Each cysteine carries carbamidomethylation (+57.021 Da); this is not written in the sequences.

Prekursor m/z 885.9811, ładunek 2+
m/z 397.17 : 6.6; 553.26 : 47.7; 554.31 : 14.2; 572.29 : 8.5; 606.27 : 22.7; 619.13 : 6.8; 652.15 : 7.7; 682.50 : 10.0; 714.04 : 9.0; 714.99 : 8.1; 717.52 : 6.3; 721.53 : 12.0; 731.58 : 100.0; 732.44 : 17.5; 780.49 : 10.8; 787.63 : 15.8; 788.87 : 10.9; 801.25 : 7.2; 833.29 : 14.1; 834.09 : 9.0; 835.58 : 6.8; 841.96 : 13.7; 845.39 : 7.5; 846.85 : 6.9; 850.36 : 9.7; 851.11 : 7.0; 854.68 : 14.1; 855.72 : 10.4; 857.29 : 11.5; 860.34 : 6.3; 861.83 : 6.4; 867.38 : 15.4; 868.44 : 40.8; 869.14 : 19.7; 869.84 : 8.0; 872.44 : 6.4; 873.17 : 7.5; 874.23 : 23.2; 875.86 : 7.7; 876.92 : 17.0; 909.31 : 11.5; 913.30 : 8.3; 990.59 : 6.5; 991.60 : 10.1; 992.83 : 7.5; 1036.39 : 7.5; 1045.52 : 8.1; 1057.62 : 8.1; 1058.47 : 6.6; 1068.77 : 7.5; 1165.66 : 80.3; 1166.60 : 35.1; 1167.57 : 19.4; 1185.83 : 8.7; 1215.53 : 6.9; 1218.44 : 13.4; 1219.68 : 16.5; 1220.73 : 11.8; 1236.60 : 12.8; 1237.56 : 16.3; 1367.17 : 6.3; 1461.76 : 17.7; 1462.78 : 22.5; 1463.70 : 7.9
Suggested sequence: VPLPQAPTWVEPPSPR
Conf.: almost certain, 98%
PTMs: none | Molecular formula: C83H127N21O22 | Precursor error: +0.7 ppm | Neutral mass: 1769.948 Da | Residues whose order the peaks leave open: V1-L3, P4-Q5, P7-W9, V10-E11, P12-R16
Explained peaks:
- y5, 553.26
- y10, 1165.66
- y11, 1236.60
- y13, 1461.76
- y13++, 731.58
- b6, 606.27
- b9, 990.59
- precursor-H2O++, 876.92
- y5 13C, 554.31
- y10 13C, 1166.60

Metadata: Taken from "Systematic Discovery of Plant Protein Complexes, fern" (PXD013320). The sample was prepared from Ceratopteris richardii. Conditions of this sample: run type: fraction series; material: frond extract; extract: native extract, size exclusion chromatography. Proteolysis: trypsin. These spectra were measured on Orbitrap Fusion. The fragment scans are low resolution (about ±0.5 m/z).